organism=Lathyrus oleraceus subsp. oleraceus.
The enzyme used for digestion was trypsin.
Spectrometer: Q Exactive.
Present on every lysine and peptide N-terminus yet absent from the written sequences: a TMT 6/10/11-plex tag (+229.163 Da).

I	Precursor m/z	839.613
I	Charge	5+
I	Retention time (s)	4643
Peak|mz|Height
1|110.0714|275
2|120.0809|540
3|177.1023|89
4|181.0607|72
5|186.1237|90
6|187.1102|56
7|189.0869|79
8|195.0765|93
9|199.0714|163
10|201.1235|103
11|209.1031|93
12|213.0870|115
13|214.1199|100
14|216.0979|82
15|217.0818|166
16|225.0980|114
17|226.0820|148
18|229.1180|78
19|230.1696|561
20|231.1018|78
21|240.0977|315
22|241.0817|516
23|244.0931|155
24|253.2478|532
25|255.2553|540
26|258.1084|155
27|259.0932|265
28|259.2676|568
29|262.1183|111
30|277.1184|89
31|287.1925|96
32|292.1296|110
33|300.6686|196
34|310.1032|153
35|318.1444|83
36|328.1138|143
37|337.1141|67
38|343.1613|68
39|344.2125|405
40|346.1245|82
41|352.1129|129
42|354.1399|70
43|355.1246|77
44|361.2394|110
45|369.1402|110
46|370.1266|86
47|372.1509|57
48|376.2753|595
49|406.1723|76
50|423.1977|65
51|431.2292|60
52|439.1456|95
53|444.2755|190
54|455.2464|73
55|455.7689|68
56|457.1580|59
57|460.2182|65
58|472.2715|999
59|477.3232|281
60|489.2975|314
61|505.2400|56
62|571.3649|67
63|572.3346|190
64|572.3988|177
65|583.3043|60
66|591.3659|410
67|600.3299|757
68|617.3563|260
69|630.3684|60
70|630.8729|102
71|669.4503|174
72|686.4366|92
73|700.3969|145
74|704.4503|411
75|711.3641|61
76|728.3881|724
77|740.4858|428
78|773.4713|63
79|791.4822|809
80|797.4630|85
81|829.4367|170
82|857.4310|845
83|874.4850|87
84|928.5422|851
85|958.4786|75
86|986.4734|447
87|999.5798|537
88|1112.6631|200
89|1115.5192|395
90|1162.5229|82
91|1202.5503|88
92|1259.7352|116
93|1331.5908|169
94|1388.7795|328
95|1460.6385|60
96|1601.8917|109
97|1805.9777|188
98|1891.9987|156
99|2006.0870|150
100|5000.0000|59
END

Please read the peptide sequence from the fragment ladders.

Given a precursor m/z of 839.613 and a charge of 5+, the neutral mass equals 4193.029 Da.

We read the y series from the C-terminus, starting from water plus a proton (19.018):
y1 376.2753: +357.2575 = K(+229.16)
y2 477.3232: +101.0479 = T
y3 591.3659: +114.0427 = N
y4 704.4503: +113.0844 = L/I
y5 791.4822: +87.0319 = S
y6 928.5422: +137.0600 = H
y7 999.5798: +71.0376 = A
y8 1112.6631: +113.0833 = L/I
y9 1259.7352: +147.0721 = F
y10 1388.7795: +129.0443 = E
y12 1601.8917: +213.1122 = perhaps G + R, or N + V (order unknown)
y14 1805.9777: +204.0860 = perhaps F + G (order unknown)
y16 2006.0870: +200.1093 = perhaps L/I + S, or T + V (order unknown)
Final y -> MH+: 2187.95 = a stretch that the mass alone does not identify

Here is the b series, read from the N-terminus and starting from a proton (1.007):
b1 287.1925: +286.1852 = G with the terminal +229.16
b2 344.2125: +57.0200 = G
b3 472.2715: +128.0590 = Q
b4 600.3299: +128.0584 = Q
b5 728.3881: +128.0582 = Q
b6 857.4310: +129.0429 = E
b7 986.4734: +129.0424 = E
b8 1115.5192: +129.0458 = E
b9 1202.5503: +87.0311 = S
b10 1331.5908: +129.0405 = E
b11 1460.6385: +129.0477 = E

Given the precursor mass, the b ion at 1460.6385 and the y ion at 2006.0870 break bonds that are 728.32 apart: a stretch that the mass alone does not identify

What the steps support is GGQQQEEESEE[728.32][200.1093][204.0860][213.1122]EFLAHSLNTK; they leave the rest open. I and L are not distinguished.

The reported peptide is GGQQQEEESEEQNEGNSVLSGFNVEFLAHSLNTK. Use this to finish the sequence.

Gap 728.32 -> QNEGNSV (728.309)
Gap 200.1093 -> LS (200.116)
Gap 204.0860 -> GF (204.090)
Gap 213.1122 -> NV (213.111)
Its calculated mass is 4193.019 Da, and the precursor gives 4193.029.

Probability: 0.99
Explained peaks: [(110.0714, "immonium H"), (120.0809, "immonium F"), (186.1237, "internal-NV-CO"), (189.0869, "internal-ES-CO"), (199.0714, "internal-ES-H2O"), (201.1235, "internal-LS"), (209.1031, "internal-AH"), (214.1199, "internal-NV"), (216.0979, "internal-NT"), (217.0818, "internal-ES"), (225.0980, "internal-HS"), (226.0820, "internal-NE-H2O"), (229.1180, "internal-VE"), (230.1696, "intact tag"), (240.0977, "internal-QE-H2O"), (241.0817, "internal-EE-H2O"), (244.0931, "internal-NE"), (258.1084, "internal-QE"), (259.0932, "internal-EE"), (262.1183, "internal-FN"), (277.1184, "internal-EF"), (287.1925, "b1"), (292.1296, "internal-SGF"), (328.1138, "internal-EES-H2O"), (343.1613, "internal-NVE"), (344.2125, "b2"), (346.1245, "internal-EES"), (354.1399, "internal-EQN-H2O"), (372.1509, "internal-EQN"), (376.2753, "y1"), (406.1723, "internal-SGFN"), (444.2755, "a3"), (455.2464, "b3-NH3"), (455.7689, "y6-H2O++"), (472.2715, "b3"), (477.3232, "y2"), (572.3346, "a4"), (583.3043, "b4-NH3"), (591.3659, "y3"), (600.3299, "b4"), (630.3684, "y9++"), (686.4366, "y4-H2O"), (700.3969, "a5"), (704.4503, "y4"), (711.3641, "b5-NH3"), (728.3881, "b5"), (773.4713, "y5-H2O"), (791.4822, "y5"), (829.4367, "a6"), (857.4310, "b6"), (928.5422, "y6"), (958.4786, "a7"), (986.4734, "b7"), (999.5798, "y7"), (1112.6631, "y8"), (1115.5192, "b8"), (1202.5503, "b9"), (1259.7352, "y9"), (1331.5908, "b10"), (1388.7795, "y10"), (1460.6385, "b11"), (1601.8917, "y12"), (1805.9777, "y14"), (2006.0870, "y16")]